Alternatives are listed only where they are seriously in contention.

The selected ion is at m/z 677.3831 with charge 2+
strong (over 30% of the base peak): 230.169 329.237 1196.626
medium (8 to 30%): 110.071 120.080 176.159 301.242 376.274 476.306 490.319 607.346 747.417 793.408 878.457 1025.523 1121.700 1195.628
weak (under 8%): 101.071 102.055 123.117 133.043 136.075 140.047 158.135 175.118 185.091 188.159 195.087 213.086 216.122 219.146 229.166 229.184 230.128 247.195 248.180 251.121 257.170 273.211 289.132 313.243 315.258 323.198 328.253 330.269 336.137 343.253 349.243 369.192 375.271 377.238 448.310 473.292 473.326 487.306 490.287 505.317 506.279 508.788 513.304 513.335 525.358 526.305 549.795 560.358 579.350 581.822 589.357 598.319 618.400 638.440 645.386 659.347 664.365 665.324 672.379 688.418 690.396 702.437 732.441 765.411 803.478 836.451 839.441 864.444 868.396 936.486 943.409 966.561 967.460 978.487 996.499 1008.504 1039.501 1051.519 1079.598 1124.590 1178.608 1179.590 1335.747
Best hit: (+229.16)-VFMGEANK(+229.16)
Assignment confidence: confident, 99%
Calculated mass: 1352.7528 Da
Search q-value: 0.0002
Taxon: Nematostella vectensis
Peak annotations:
ion	m/z
Imm-E	102.06
Imm-F	120.08
tag ion	230.17
a1	301.24
b1	329.24
int. FMG	336.14
y1	376.27
a2	448.31
y2-17	473.29
b2	476.31
y2	490.32
a3	579.35
b3	607.35
b4	664.37
y4-18	672.38
y4	690.40
y5	747.42
a5	765.41
b5	793.41
a6	836.45
b6	864.44
y6	878.46
b7	978.49
y7-17	1008.50
y7	1025.52

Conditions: This sample is of Nematostella vectensis origin. Conditions of this sample: material: decellularized mesoglea (extracellular matrix). Digestion protease: trypsin. Run on Q Exactive.